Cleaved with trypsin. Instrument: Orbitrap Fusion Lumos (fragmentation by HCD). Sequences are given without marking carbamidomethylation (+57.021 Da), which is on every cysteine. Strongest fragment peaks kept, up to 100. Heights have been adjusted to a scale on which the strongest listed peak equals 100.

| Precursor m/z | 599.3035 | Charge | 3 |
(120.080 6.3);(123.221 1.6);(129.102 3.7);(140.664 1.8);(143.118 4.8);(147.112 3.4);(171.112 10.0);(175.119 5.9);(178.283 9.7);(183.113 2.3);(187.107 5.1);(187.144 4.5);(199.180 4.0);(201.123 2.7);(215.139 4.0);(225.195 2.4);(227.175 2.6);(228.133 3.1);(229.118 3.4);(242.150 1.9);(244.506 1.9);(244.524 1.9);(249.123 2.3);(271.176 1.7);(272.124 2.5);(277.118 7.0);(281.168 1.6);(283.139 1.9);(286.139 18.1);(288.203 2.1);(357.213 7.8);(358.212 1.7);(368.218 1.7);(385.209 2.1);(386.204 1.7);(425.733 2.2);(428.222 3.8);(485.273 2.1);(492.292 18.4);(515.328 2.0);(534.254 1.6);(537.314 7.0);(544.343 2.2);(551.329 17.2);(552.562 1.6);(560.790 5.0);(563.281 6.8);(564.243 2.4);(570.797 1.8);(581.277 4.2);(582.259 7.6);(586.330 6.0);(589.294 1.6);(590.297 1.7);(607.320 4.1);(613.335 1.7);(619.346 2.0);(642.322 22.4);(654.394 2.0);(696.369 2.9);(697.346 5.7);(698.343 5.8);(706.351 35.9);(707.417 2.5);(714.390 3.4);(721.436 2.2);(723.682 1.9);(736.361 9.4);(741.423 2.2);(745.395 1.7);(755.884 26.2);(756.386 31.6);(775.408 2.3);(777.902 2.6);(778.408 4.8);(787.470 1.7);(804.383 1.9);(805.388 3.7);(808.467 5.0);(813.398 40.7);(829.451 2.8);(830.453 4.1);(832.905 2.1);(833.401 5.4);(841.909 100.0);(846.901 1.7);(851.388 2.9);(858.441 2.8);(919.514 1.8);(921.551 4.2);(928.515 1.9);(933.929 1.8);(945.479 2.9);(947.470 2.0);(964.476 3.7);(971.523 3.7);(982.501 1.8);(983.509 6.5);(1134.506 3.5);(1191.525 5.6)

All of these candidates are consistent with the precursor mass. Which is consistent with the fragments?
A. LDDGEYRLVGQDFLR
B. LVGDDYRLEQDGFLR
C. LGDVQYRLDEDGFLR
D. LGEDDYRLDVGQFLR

Final answer: C, LGDVQYRLDEDGFLR. Tally of matched b and y ions: 4 for A, 7 for B, 16 for C and 5 for D.

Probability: 0.99
Marked peaks:
175.119	y1+
288.203	y2+
492.292	y4+
607.320	y5+
736.361	y6+
851.388	y7+
964.476	y8+
560.790	y9++
642.322	y10++
706.351	y11++
755.884	y12++
813.398	y13++
841.909	y14++
171.112	b2+
286.139	b3+
385.209	b4+
271.176	y2-NH3+
590.297	y5-NH3+
697.346	y11-H2O++
832.905	y14-H2O++
833.401	y14-NH3++
143.118	a2+
357.213	a4+
201.123	internal LD-CO
228.133	internal VQ
229.118	internal LD
272.124	internal GDV
120.080	imm F
756.386	y12++ 13C